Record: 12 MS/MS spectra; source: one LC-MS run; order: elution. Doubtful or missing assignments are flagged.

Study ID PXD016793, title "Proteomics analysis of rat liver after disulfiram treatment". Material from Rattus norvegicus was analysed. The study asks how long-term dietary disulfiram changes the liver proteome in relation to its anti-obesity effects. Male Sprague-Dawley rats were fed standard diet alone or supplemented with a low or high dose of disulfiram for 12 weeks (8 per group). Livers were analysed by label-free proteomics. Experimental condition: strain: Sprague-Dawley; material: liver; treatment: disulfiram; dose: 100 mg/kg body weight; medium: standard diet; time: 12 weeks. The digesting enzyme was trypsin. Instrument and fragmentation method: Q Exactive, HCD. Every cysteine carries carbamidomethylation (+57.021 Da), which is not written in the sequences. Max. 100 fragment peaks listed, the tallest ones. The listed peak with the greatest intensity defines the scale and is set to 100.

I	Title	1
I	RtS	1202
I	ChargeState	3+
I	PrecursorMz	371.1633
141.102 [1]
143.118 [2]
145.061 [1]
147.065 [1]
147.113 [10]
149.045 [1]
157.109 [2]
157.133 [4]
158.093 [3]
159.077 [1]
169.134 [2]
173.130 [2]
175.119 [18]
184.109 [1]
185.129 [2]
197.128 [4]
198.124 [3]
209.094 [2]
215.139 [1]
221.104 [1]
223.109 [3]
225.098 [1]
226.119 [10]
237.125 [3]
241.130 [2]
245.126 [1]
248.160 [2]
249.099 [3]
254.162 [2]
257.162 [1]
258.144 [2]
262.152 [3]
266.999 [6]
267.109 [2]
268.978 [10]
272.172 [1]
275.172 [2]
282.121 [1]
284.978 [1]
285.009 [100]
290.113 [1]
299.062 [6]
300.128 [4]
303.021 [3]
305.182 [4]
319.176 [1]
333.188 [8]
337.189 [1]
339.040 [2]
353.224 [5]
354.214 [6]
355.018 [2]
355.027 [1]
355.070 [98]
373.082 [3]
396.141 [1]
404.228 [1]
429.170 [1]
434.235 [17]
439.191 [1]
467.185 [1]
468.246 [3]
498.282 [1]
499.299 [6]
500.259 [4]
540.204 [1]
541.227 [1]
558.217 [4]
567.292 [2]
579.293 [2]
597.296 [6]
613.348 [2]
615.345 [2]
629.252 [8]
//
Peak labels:
y_1 147.113
y_2 248.160
b_2-H2O 249.099
b_2 267.109
y_3 305.182
y_4 468.246
Peptide matches:
1. EHM[Oxidation]ETYGTK, probability 90%
PTMs: oxidation on M3; Theoretical neutral mass: 1110.4652 Da; Bond coverage: 5 of 8; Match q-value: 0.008

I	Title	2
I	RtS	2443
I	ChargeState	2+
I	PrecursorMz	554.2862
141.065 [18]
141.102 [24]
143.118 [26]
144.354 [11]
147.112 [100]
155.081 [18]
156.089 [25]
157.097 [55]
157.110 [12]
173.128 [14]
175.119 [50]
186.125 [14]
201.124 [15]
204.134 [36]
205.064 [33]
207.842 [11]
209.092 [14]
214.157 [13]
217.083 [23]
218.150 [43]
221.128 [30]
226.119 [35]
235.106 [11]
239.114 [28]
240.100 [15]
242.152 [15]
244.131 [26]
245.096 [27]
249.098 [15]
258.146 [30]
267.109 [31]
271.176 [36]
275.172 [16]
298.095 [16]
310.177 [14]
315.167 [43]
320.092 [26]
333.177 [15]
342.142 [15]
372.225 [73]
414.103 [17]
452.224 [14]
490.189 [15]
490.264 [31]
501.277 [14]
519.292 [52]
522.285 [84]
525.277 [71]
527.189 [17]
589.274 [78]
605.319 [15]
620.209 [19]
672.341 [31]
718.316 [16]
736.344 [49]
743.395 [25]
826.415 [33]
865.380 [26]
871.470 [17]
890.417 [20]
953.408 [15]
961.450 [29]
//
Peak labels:
y_1 147.112
y_2-NH3 201.124
y_2 218.150
internal-PGA 226.119
y_3-NH3 258.146
y_3 275.172
y_4 372.225
y_5 519.292
parent-CH4SO++ 522.285
b_5-CH4SO 525.277
b_5 589.274
b_6-CH4SO 672.341
b_6 736.344
b_8-CH4SO 826.415
b_8 890.417
b_9 961.450
Peptide matches:
1. RVAM[Oxidation]DFPGAK, probability 99%
PTMs: oxidation on M4; Theoretical neutral mass: 1106.5543 Da; Bond coverage: 5 of 9; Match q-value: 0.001; Protein match: Aminomethyltransferase (Amt, Q5XI85); Organism: Rattus norvegicus

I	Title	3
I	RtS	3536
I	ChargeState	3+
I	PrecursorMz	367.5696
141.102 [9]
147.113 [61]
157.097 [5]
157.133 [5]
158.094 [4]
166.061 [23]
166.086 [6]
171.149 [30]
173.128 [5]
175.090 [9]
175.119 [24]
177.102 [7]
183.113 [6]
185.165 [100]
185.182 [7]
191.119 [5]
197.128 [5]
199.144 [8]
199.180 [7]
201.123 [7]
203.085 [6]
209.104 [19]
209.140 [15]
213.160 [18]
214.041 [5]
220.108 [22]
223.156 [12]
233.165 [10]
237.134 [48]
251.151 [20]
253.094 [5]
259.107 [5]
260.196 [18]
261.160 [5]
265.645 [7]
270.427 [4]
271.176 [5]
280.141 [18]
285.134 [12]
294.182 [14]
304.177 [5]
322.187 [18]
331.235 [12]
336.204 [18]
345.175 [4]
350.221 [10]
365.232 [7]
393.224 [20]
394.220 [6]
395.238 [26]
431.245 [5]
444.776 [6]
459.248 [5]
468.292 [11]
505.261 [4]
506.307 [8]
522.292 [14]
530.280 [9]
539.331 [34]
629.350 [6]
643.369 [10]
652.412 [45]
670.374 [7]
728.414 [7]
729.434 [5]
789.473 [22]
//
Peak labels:
y_1 147.113
a_2 185.165
b_2 213.160
y_2 260.196
internal-AHA 280.141
internal-HLA 322.187
y_3 331.235
internal-VVH 336.204
internal-VHL 350.221
internal-LAHA 393.224
y_7++ 395.238
y_8++ 444.776
internal-HLAH 459.248
y_4 468.292
y_5 539.331
y_6 652.412
y_7 789.473
Peptide matches:
1. IVVHLAHALK, probability 99%
PTMs: none; Theoretical neutral mass: 1099.6866 Da; Bond coverage: 8 of 9; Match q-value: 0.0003; Protein match: Acetyl-CoA acetyltransferase, mitochondrial (Acat1, P17764); Organism: Rattus norvegicus

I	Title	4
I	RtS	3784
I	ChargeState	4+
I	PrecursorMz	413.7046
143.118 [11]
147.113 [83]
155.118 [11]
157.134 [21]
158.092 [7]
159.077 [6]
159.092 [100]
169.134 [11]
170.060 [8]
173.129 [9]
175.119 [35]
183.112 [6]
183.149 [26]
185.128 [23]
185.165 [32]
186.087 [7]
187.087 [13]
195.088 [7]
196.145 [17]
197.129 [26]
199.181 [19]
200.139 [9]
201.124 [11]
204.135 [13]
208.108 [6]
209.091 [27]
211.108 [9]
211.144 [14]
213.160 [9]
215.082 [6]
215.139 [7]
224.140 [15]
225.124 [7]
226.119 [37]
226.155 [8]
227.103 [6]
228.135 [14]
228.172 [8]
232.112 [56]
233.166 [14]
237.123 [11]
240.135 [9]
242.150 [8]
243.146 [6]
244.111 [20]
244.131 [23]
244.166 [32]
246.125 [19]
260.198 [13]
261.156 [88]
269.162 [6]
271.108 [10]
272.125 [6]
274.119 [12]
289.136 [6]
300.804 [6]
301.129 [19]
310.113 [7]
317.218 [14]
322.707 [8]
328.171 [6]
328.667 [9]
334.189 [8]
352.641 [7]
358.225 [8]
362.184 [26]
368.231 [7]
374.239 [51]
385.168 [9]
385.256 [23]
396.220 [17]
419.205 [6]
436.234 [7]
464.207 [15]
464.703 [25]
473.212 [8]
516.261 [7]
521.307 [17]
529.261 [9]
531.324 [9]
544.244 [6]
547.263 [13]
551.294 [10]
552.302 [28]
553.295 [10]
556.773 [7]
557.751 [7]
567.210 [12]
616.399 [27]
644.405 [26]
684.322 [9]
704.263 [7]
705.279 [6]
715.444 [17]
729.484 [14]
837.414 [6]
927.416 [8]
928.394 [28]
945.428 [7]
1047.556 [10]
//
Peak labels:
y_1 147.113
W immonium 159.092
b_2-H2O 224.140
b_2-NH3 225.124
b_2 242.150
y_2-H2O 243.146
y_2-NH3 244.131
y_2 261.156
b_3-NH3 362.184
y_3 374.239
b_4-NH3 419.205
b_4 436.234
b_8-H2O++ 464.207
b_8-NH3++ 464.703
b_8++ 473.212
y_4 521.307
b_5-NH3 547.263
b_6-NH3 684.322
b_8-H2O 927.416
b_8-NH3 928.394
b_8 945.428
Peptide matches:
1. QLHGQHEDWFINK, probability 99%
PTMs: none; Theoretical neutral mass: 1650.7903 Da; Bond coverage: 7 of 12; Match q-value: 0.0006; Protein match: Deoxyguanosine kinase (Dguok, D3ZDE4); Organism: Rattus norvegicus

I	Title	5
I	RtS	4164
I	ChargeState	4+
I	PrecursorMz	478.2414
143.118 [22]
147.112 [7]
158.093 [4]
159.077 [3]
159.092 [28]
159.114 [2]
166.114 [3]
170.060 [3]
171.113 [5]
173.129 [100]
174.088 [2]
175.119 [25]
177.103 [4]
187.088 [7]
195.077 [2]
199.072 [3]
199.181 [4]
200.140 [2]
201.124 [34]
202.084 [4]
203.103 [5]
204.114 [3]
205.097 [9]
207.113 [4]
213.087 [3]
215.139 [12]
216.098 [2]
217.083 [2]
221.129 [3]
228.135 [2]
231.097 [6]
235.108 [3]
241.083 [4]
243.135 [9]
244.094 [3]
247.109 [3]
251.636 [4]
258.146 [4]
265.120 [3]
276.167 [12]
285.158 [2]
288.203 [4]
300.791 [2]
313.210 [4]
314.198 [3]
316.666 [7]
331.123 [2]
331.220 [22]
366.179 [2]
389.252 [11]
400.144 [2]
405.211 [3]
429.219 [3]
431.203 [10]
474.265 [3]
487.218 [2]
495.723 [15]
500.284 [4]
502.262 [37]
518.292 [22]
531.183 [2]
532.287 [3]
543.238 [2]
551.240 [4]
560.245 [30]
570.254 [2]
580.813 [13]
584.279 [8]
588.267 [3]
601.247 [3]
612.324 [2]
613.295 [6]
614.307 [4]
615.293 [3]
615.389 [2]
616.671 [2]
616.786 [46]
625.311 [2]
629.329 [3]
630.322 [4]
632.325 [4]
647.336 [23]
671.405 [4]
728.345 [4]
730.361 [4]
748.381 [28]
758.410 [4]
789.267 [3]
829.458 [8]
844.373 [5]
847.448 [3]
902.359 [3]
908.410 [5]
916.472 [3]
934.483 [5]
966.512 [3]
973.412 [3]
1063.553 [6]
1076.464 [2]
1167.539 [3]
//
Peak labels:
y_1-NH3 158.093
y_1 175.119
y_4++ 251.636
y_2 276.167
y_3 405.211
y_4 502.262
b_10++ 584.279
y_5-NH3 613.295
b_5 625.311
y_5 630.322
b_10 1167.539
Peptide matches:
1. MKDLHLGEQDLQPETR, probability 90%
PTMs: none; Theoretical neutral mass: 1908.9364 Da; Bond coverage: 7 of 15; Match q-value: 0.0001

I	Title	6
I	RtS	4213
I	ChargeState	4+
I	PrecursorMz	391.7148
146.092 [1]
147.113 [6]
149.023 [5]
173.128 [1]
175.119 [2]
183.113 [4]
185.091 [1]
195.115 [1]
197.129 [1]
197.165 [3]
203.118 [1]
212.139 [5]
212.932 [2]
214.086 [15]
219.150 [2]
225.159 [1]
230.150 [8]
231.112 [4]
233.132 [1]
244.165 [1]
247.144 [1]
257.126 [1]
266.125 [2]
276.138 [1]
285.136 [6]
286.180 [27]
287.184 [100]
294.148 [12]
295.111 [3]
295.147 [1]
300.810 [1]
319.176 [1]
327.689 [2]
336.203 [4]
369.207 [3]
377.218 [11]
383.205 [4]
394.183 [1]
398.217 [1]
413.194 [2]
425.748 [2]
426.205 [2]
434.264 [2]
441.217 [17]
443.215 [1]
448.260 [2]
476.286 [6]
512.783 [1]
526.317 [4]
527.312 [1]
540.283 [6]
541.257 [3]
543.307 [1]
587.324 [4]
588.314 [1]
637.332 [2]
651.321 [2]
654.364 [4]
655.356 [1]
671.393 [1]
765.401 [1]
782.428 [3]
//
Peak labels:
y_1 147.113
b_2-NH3 225.159
y_2-CH4SO 230.150
y_2-H2O 276.138
y_2 294.148
b_5-NH3++ 319.176
b_5++ 327.689
y_3-CH4SO 377.218
b_6-NH3++ 383.205
internal-HQQ 394.183
internal-IFH 398.217
internal-FHQ 413.194
y_3 441.217
b_7++ 448.260
y_4-CH4SO 476.286
b_8++ 512.783
b_4 526.317
y_4 540.283
y_5-H2O 651.321
b_5 654.364
b_6-NH3 765.401
b_6 782.428
Peptide matches:
1. KIFHQQLEVFM[Oxidation]K, probability 99%
PTMs: oxidation on M11; Theoretical neutral mass: 1562.8279 Da; Bond coverage: 8 of 11; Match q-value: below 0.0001

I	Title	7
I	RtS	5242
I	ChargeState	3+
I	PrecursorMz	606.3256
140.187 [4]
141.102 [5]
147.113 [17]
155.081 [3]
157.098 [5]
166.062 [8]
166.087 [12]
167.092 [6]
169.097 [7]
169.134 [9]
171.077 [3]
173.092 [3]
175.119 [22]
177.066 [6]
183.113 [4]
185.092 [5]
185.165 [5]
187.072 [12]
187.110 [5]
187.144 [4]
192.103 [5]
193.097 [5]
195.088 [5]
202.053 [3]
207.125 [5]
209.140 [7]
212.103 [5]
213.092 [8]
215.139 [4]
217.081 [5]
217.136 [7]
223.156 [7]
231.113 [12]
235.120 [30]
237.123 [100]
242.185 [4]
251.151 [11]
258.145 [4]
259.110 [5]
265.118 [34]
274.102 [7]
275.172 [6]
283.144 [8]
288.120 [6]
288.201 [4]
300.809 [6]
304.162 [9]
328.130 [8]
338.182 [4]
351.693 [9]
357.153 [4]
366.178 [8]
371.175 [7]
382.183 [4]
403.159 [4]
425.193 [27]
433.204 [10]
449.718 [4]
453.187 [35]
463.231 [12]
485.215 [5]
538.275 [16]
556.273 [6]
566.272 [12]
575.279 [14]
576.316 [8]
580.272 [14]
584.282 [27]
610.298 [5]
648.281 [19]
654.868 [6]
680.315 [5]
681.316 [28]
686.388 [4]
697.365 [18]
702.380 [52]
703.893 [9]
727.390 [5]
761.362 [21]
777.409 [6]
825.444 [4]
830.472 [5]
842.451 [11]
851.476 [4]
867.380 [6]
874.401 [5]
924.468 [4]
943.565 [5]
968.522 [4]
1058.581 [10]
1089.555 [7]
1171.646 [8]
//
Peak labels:
y_1 147.113
a_2 237.123
b_2 265.118
y_7++ 351.693
internal-HLD 366.178
internal-PHLD 463.231
internal-PGSSQV 556.273
internal-PHLDL 576.316
y_12++ 654.868
y_7 702.380
y_8 830.472
b_7 874.401
y_9 943.565
y_10 1058.581
Peptide matches:
1. TYFPHLDLKPGSSQVK, probability 95%
PTMs: none; Theoretical neutral mass: 1815.9519 Da; Bond coverage: 7 of 15; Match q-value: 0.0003; Protein match: Globin d1 (Hbq1b, A0A1K0GGD5); Organism: Rattus norvegicus

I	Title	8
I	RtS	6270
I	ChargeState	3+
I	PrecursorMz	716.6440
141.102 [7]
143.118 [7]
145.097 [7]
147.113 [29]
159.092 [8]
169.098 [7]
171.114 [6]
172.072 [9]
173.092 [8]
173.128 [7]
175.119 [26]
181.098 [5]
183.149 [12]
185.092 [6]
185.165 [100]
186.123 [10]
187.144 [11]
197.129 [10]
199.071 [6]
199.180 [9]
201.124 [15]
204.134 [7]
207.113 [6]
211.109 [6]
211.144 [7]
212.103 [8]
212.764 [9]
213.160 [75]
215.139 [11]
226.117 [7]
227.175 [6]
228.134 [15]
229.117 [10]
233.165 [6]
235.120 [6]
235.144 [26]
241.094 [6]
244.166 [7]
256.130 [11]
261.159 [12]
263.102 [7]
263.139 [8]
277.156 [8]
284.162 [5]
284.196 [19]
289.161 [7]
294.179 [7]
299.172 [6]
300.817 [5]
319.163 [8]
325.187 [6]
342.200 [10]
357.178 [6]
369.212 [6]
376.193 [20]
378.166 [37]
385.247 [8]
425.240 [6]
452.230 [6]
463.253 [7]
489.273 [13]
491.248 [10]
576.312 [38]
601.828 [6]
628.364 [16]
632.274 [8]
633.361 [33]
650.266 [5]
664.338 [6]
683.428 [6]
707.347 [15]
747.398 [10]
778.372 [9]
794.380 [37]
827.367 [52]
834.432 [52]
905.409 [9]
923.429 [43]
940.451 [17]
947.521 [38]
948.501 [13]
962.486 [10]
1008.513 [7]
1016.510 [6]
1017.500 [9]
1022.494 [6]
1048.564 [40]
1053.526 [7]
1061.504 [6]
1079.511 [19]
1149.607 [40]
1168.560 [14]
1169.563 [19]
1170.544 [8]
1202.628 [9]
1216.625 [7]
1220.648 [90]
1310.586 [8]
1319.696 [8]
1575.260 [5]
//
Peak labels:
b_2 172.072
y_1 175.119
b_3-H2O 241.094
y_2 289.161
y_3 376.193
y_4 489.273
y_5 576.312
b_6-H2O 632.274
y_6 707.347
y_7 794.380
y_8-H2O 905.409
y_8 923.429
y_9 1022.494
y_10-H2O 1061.504
y_10 1079.511
y_12 1310.586
Peptide matches:
1. NGSYDIGMACGVESMSLSNR, probability 99%
PTMs: only the fixed ones; Theoretical neutral mass: 2146.9082 Da; Bond coverage: 12 of 19; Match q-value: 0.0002; Protein match: 3-ketoacyl-CoA thiolase A, peroxisomal (Acaa1a, P21775); Organism: Rattus norvegicus

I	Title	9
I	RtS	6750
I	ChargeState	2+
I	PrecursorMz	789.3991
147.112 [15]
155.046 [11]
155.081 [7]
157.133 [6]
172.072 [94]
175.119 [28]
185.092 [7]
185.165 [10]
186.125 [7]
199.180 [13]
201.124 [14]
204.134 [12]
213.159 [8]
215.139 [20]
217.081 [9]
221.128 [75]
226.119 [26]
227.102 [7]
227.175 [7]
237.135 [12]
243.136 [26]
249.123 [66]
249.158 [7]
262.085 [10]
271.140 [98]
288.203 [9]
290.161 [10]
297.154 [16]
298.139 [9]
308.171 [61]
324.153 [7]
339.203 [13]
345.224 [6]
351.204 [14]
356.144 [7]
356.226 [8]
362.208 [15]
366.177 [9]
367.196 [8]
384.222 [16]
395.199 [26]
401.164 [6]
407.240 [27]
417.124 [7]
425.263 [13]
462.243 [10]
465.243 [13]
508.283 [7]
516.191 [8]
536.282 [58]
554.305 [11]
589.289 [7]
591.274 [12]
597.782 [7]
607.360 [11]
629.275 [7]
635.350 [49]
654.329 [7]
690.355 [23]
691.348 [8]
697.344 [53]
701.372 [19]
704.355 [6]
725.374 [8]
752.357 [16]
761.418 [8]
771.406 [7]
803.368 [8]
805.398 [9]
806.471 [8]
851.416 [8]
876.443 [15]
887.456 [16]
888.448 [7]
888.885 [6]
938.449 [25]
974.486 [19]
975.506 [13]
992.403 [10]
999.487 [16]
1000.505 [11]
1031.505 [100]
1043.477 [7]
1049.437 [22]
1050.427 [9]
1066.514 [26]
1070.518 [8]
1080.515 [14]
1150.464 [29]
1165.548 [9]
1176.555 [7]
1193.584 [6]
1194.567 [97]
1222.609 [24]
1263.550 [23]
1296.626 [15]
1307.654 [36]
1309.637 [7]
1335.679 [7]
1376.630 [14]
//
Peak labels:
b_2-NH3 155.046
b_2 172.072
y_1 175.119
b_3 271.140
y_2 288.203
a_4 356.226
b_4-NH3 367.196
b_4 384.222
y_3 425.263
y_4 554.305
y_9++ 597.782
y_10++ 654.329
y_5 701.372
y_6 887.456
y_7 974.486
y_8 1031.505
y_9-H2O 1176.555
y_9 1194.567
y_10 1307.654
Peptide matches:
1. GNVLYGSWFEHIR, probability 99%
PTMs: none; Theoretical neutral mass: 1576.7787 Da; Bond coverage: 11 of 12; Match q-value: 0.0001

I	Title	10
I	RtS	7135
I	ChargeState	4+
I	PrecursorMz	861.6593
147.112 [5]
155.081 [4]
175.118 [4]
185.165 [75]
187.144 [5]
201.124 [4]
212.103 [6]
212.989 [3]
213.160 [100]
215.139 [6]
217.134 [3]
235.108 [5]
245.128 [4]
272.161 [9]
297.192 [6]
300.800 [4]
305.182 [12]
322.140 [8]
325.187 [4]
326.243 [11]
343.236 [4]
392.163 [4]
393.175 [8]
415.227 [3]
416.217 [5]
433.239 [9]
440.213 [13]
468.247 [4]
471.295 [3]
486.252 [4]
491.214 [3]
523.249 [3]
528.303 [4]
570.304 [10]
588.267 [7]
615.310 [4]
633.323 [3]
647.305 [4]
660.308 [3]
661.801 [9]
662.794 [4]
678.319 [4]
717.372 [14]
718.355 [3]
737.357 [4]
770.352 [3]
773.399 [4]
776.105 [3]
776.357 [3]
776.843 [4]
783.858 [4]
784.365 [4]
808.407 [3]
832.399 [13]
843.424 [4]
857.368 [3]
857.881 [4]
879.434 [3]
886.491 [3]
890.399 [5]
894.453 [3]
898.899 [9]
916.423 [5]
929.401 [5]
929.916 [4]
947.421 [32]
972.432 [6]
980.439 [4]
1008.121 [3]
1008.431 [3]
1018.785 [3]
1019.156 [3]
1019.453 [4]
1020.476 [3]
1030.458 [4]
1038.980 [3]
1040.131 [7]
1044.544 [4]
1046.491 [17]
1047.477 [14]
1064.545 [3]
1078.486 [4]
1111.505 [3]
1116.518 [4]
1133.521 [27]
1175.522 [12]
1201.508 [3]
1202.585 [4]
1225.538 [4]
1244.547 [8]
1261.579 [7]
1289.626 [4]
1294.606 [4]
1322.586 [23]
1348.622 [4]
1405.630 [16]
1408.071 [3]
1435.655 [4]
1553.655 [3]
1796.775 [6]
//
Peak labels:
y_1 147.112
internal-PG 155.081
a_2 185.165
internal-PGG 212.103
b_2 213.160
internal-FP-CO 217.134
internal-FP 245.128
y_3 305.182
internal-LPGG 325.187
b_3 326.243
internal-PFM[Oxidation] 392.163
y_4-H2O 415.227
y_4-NH3 416.217
y_4 433.239
internal-PGGID 440.213
y_5 570.304
y_6 717.372
y_14++ 776.843
y_7 832.399
y_16++ 898.899
y_8 947.421
y_17++ 972.432
y_28+++ 1040.131
y_9 1046.491
y_10 1133.521
y_11-NH3 1244.547
y_11 1261.579
y_12 1348.622
y_13 1405.630
y_16 1796.775
Peptide matches:
1. LVLPGGIDTHTHMQFPFM[Oxidation]GSQSVDDFHQGTK, probability 99%
PTMs: oxidation on M18; Theoretical neutral mass: 3442.6074 Da; Bond coverage: 17 of 30; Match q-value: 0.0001; Protein match: Dihydropyrimidinase (Dpys, Q63150); Organism: Rattus norvegicus

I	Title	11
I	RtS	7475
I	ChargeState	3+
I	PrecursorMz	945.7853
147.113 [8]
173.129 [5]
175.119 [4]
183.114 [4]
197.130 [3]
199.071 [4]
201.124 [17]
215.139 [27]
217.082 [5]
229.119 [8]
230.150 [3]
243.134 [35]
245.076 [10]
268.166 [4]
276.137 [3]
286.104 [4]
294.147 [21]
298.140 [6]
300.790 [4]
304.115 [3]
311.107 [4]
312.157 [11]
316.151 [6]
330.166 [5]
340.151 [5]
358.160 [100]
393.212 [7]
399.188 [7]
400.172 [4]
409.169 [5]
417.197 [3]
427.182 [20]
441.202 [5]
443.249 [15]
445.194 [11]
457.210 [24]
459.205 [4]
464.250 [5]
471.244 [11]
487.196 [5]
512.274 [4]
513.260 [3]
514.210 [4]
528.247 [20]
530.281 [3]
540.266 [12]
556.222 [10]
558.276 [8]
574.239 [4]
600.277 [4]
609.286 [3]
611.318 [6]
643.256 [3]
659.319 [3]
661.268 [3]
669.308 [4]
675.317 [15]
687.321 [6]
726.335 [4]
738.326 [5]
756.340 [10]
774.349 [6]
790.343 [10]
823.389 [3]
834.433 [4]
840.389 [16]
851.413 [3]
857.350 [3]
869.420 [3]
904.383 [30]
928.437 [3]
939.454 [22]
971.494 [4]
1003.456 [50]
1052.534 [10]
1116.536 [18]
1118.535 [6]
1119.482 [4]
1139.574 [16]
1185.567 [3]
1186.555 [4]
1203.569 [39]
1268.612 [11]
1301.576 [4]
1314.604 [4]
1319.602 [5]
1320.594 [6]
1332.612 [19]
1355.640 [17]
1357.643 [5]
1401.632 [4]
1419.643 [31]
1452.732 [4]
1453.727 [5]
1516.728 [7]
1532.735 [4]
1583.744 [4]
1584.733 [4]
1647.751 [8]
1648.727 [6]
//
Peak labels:
y_1 175.119
b_6++ 358.160
b_4 487.196
b_5 600.277
y_7 834.433
y_8 971.494
y_9 1118.535
b_9 1119.482
b_11-H2O 1301.576
b_11 1319.602
y_11 1320.594
y_13-CH4SO 1452.732
y_13-CH4SO isotope 1453.727
y_13 1516.728
Peptide matches:
1. DSFHLDEQFTVPVAMM[Oxidation]HAQSYPLR, probability 50%
2. DSFHLDEQFTVPVAM[Oxidation]MHAQSYPLR, probability 15%
3. IDESLSLMCPQPEQTDISESRRSR picked at isotope +1, probability 10%
4. none of these, probability 25%

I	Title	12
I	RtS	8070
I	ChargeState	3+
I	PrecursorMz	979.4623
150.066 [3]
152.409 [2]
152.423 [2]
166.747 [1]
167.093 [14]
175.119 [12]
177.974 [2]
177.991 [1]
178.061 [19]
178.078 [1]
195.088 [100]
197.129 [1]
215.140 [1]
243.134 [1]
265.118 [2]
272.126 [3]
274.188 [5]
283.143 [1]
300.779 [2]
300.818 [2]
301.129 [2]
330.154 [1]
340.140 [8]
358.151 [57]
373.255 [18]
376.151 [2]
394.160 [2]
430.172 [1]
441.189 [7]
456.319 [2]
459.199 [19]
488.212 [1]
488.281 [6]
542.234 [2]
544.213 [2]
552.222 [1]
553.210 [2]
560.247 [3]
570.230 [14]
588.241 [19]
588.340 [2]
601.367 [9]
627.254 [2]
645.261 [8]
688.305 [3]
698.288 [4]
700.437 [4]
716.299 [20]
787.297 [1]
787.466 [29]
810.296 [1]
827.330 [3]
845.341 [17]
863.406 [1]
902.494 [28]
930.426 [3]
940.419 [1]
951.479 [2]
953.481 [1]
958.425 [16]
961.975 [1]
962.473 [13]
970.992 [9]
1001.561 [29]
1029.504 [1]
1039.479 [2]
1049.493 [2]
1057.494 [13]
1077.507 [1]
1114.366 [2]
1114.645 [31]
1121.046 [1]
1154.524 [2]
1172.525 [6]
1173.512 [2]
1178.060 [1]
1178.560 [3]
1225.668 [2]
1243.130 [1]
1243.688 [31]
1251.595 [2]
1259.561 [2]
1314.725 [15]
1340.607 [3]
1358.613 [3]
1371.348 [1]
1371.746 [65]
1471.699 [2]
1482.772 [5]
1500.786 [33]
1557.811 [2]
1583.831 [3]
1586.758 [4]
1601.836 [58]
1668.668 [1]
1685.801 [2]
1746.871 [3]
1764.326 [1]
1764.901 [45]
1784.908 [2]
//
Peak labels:
y_1 175.119
b_3 272.126
y_17++ 1077.507
y_18++ 1121.046
y_19++ 1178.060
y_19++ isotope 1178.560
y_20++ 1251.595
Peptide matches:
1. GDVYFNSGDLLMIDRENFIYFHDR, probability 90%
PTMs: none; Theoretical neutral mass: 2935.3599 Da; Bond coverage: 6 of 23; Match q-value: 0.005